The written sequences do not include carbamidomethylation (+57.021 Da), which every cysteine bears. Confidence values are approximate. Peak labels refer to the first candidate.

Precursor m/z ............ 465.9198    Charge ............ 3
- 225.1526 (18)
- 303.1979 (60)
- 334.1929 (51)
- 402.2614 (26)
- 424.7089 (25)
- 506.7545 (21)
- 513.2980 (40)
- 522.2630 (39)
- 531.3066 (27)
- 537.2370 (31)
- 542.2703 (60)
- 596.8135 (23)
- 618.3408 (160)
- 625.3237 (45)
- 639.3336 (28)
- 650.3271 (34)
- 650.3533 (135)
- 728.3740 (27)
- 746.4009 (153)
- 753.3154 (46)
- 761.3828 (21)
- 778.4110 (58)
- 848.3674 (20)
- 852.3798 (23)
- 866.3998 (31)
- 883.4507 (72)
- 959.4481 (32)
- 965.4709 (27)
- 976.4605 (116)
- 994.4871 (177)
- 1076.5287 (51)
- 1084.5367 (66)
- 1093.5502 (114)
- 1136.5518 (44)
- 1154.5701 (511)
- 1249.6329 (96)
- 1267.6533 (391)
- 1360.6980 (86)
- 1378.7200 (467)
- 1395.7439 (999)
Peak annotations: no assignments
Shortlist: unknown
Neutral mass: 1394.738 Da

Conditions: The protease used was trypsin.